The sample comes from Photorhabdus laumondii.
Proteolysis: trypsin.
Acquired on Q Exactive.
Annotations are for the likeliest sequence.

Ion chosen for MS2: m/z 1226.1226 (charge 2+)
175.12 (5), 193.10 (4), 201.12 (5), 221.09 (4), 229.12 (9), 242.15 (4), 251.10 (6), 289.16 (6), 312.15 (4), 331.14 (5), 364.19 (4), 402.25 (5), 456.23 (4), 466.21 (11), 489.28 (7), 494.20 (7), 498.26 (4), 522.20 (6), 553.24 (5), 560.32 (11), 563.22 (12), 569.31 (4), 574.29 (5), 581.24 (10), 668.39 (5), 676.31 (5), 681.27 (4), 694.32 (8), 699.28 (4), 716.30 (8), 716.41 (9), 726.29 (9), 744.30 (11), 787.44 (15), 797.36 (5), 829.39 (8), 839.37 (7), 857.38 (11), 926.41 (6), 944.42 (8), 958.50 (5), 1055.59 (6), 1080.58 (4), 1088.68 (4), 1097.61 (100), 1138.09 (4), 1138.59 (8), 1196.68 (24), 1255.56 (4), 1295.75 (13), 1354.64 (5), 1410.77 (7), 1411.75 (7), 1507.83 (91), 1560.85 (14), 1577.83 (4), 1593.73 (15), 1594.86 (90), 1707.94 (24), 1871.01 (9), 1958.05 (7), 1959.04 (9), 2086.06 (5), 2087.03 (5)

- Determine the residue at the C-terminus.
  Arginine, R.

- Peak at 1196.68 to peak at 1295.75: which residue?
  For a gap of 99.07, the match is valine (V), with residue mass 99.07.

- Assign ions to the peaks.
    175.12 y1 +R
  289.16 y2 +N
  402.25 y3 +I
  489.28 y4 +S
  560.32 y5 +A
  716.41 y7 +GV
  787.44 y8 +A
  1097.61 y11 +PNV
  1196.68 y12 +V
  1295.75 y13 +V
  1410.77 y14 +D
  1507.83 y15 +P
  1594.86 y16 +S
  1707.94 y17 +I
  1871.01 y18 +Y
  1958.05 y19 +S
  251.10 b2 +YS
  494.20 b4 +GW
  581.24 b5 +S
  744.30 b6 +Y
  857.38 b7 +I
  944.42 b8 +S
  1255.56 b11 +PDV
  1354.64 b12 +V
  1080.58 y11-NH3
  1577.83 y16-NH3
  563.22 b5-H2O
  726.29 b6-H2O
  839.37 b7-H2O
  926.41 b8-H2O
  466.21 a4
  553.24 a5
  716.30 a6
  829.39 a7
  201.12 internal IS
  312.15 internal PDV
  331.14 internal SGW
  364.19 internal SYI
  1959.04 y19 isotope

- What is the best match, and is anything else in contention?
  YSGWSYISPDVVPNVAGVASINR (confident)